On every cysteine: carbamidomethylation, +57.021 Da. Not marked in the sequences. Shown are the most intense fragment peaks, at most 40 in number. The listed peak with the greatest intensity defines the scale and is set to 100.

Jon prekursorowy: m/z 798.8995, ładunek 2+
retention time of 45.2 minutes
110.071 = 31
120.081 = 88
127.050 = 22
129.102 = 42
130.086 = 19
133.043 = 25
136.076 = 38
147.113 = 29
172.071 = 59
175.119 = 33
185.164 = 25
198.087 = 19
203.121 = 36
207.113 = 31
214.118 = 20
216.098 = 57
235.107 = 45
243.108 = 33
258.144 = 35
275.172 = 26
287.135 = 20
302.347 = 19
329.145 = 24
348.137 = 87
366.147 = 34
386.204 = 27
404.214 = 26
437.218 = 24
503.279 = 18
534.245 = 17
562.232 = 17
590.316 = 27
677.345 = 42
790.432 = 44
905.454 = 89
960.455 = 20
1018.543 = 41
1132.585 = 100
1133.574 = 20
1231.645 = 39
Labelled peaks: 147.113 = y1 | 275.172 = y2 | 404.214 = y3 | 503.279 = y4 | 590.316 = y5 | 677.345 = y6 | 790.432 = y7 | 905.454 = y8 | 1018.543 = y9 | 1132.585 = y10 | 1231.645 = y11 | 235.107 = b2 | 366.147 = b3 | 129.102 = y1-H2O | 130.086 = y1-NH3 | 258.144 = y2-NH3 | 386.204 = y3-H2O | 348.137 = b3-H2O | 562.232 = b5-NH3 | 207.113 = a2 | 214.118 = int VN | 120.081 = imm(F)
Putative peptide: FSMVNLDLSSVEQK
Match probability: 0.99
Competing matches: none
Modified residues: none | Elemental formula: C69H113N17O24S | Calculated monoisotopic mass: 1595.7865 Da | Intensity explained: 64% | Bonds covered: 12 of 13 | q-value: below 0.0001 | From protein: Putative Alanine aminotransferase (QR46_4462, A0A132NNI4) | Location: 21-34 | Organism: Giardia duodenalis | Neutral mass: 1595.784 Da | Order not fixed by the main ion series: F1-S2

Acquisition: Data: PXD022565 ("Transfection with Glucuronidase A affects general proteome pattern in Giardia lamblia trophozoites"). The origin of the sample is Giardia duodenalis assemblage B. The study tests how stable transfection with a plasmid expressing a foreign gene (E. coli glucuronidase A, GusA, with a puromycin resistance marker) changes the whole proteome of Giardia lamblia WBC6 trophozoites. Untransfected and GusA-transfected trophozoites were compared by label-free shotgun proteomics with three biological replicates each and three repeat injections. Conditions of this sample: strain: WBC6; material: trophozoites; genotype: wild type (untransfected); medium: modified TYI-S-33. The protease here was trypsin. Recorded with HCD fragmentation (instrument: Q Exactive HF).